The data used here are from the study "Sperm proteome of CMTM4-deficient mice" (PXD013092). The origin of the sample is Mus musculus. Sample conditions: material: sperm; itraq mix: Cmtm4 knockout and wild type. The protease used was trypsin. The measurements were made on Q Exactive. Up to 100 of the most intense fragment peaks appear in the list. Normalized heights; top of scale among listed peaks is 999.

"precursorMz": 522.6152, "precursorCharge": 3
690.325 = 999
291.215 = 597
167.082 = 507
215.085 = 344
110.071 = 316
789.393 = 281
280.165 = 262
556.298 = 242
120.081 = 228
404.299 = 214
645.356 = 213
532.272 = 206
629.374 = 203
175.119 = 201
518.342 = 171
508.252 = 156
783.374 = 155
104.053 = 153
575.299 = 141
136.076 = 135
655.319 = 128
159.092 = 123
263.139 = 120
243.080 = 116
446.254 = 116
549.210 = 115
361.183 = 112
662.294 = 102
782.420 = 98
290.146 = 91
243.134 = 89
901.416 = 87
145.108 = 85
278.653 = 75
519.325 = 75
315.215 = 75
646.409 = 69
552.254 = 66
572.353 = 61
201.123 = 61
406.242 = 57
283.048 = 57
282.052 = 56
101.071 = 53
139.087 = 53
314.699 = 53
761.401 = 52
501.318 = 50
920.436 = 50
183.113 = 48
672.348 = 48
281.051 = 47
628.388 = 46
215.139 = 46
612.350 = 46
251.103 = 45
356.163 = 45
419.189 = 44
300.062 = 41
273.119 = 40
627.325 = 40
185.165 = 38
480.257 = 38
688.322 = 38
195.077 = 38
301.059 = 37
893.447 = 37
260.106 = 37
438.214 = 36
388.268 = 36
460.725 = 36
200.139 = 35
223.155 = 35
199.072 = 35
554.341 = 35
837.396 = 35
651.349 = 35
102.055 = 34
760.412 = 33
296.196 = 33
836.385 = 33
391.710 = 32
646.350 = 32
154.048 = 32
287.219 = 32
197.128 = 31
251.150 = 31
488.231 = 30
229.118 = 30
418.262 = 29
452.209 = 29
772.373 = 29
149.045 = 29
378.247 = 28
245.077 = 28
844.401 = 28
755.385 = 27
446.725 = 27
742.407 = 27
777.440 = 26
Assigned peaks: 291.215 = y1 +K(+144.10), 404.299 = y2 +I, 518.342 = y3 +N, 777.440 = y5 +MQ, 315.215 = b2 +(+144.10)-GL, 446.254 = b3 +M, 575.299 = b4 +E, 690.325 = b5 +D, 789.393 = b6 +V, 920.436 = b7 +M, 501.318 = y3-NH3, 628.388 = y4-H2O, 629.374 = y4-NH3, 760.412 = y5-NH3, 287.219 = a2, 418.262 = a3, 761.401 = a6, 101.071 = Imm-Q, 102.055 = Imm-E, 104.053 = Imm-M, 145.108 = whole tag
Peptide: (+144.10)-GLMEDVMQNIK(+144.10)
Match confidence: very high
Alternatives: none close
PTMs: an iTRAQ 4-plex tag on the N-terminus and an iTRAQ 4-plex tag on K11; Formula: C61[13C]6H116N16[15N]2O20S2; Mass error: +2.6 ppm; Intensity explained: 35%; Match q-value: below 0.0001; Species: Mus musculus; Measured neutral mass: 1564.824 Da; Residues the ladder does not order: G1-L2